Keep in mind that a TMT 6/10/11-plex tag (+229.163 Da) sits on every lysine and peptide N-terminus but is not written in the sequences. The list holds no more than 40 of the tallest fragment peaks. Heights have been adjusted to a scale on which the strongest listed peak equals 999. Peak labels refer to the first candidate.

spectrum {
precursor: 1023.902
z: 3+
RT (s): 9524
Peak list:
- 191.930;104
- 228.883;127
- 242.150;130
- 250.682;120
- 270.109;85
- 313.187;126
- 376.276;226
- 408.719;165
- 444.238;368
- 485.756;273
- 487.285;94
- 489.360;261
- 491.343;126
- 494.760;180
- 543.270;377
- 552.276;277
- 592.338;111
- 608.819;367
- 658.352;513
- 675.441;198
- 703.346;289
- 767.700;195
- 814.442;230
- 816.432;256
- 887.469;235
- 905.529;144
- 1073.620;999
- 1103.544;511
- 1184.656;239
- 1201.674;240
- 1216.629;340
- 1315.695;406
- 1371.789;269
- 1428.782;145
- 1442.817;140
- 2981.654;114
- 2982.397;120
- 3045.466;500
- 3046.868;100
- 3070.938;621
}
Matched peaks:
  376.276 y1
  489.360 y2
  675.441 y3
  905.529 y5
  1073.620 y7
  1201.674 y8
  1371.789 y10
  1442.817 y11
  703.346 b5
  816.432 b6
  887.469 b7
  1103.544 b9
  1216.629 b10
  1315.695 b11
  1428.782 b12
  1184.656 y8-NH3
  592.338 y8-H2O²⁺
  242.150 internal IQ
  313.187 internal IQA
Ranked matches:
* TDAGEIATDLVIQAAGIQPATEWLK | 99%
Mods: only the fixed ones
Formula: C132[13C]8H227N31[15N]2O43
Bonds covered: 15 of 24
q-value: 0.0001
Order taken from the database: T1-E5, T8-D9, Q13-A14, G16-I17, P19-A20, T21-E22

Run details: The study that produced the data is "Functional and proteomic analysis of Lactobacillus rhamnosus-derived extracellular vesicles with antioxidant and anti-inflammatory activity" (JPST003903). Material from Lacticaseibacillus rhamnosus was analysed. Vesicles lysed in 8 M urea, reduced with DTT, alkylated with iodoacetamide, trypsin digested, C18 desalted, TMT 6-plex labelled and pooled; nano-LC on PepMap C18 50 cm, 180 min gradient, Orbitrap Exploris 480. Recorded for this sample: strain: BS-Pro-8 (KCTC 15876BP); material: bacterial vesicles (extracellular vesicles and cell-derived vesicles, pooled); method: TMT 6-plex, nano-LC C18, Orbitrap Exploris 480; tmt channels: extracellular vesicles and cell-derived vesicles. Proteolysis was carried out with trypsin. MS/MS fragmentation: HCD.